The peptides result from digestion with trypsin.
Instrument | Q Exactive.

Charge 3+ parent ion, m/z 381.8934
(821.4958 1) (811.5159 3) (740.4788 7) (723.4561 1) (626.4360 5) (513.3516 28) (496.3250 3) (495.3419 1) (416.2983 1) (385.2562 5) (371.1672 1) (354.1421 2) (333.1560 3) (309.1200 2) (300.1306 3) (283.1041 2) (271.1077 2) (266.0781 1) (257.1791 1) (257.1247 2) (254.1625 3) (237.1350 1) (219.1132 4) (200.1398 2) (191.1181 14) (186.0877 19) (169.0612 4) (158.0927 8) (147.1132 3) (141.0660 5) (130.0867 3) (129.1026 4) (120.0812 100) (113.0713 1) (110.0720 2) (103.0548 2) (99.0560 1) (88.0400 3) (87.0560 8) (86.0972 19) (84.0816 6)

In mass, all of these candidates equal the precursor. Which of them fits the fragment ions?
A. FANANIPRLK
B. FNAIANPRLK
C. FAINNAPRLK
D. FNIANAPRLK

A: FANANIPRLK. The b and y ions that match come to 9 for A, 6 for B, 5 for C and 4 for D.

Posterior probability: 99%
Labelled peaks: 84.08 [imm(K-NH3)] | 86.10 [imm(L/I)] | 87.06 [imm(N)] | 120.08 [imm(F)] | 129.10 [y1-H2O+] | 130.09 [y1-NH3+] | 147.11 [y1+] | 158.09 [internal AN-CO] | 186.09 [internal AN] | 191.12 [a2+] | 200.14 [y3-NH3++] | 219.11 [b2+] | 254.16 [internal PR] | 257.12 [internal ANA] | 257.18 [y4++] | 300.13 [internal NAN] | 333.16 [b3+] | 371.17 [internal ANAN] | 416.30 [y3+] | 495.34 [y4-H2O+] | 496.33 [y4-NH3+] | 513.35 [y4+] | 626.44 [y5+] | 723.46 [y6-NH3+] | 740.48 [y6+] | 811.52 [y7+]